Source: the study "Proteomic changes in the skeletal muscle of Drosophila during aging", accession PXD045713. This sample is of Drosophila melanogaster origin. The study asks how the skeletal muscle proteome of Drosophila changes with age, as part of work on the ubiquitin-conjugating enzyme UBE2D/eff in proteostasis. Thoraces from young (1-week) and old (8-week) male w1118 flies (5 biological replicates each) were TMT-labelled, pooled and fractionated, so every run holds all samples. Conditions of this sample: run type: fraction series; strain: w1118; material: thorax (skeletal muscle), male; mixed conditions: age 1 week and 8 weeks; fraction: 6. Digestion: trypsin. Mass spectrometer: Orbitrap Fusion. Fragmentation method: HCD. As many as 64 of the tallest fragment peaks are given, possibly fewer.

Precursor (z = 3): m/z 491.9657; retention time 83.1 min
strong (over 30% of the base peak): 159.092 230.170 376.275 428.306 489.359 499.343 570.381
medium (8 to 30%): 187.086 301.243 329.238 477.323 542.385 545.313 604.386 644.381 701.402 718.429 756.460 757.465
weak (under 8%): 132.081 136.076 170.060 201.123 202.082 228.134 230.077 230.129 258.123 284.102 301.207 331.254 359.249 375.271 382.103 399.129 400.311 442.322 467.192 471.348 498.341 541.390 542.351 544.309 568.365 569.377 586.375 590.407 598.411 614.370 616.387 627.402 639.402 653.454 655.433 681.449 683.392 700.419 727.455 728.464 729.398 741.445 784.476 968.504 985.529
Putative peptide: [TMT6plex]-VVAAWNDLK[TMT6plex]
Assignment confidence: 99%
Elemental formula: C63[13C]8H114N14[15N]2O17; Error: -0.3 ppm; Matched intensity: 74%; Bond coverage: 8 of 8; Taxon: Drosophila melanogaster
Annotation: 159.092 -> Imm-W | 202.082 -> internal ND-CO | 230.077 -> internal ND | 230.129 -> internal AW-CO | 230.170 -> tag ion | 258.123 -> internal AW | 301.243 -> a1 | 329.238 -> b1 | 359.249 -> y1-NH3 | 376.275 -> y1 | 400.311 -> a2 | 428.306 -> b2 | 471.348 -> a3 | 489.359 -> y2 | 499.343 -> b3 | 542.385 -> a4 | 570.381 -> b4 | 586.375 -> y3-H2O | 604.386 -> y3 | 700.419 -> y4-H2O | 701.402 -> y4-NH3 | 718.429 -> y4 | 728.464 -> a5 | 756.460 -> b5 | 968.504 -> b7-NH3 | 985.529 -> b7
Further peaks fit a co-eluting peptide: [TMT6plex]-VLVGEGVLTK[TMT6plex] (3+), giving 442.322 -> b2 | 477.323 -> y2 | 541.390 -> b3 | 590.407 -> y3 | 598.411 -> b4 | 727.455 -> b5 | 784.476 -> b6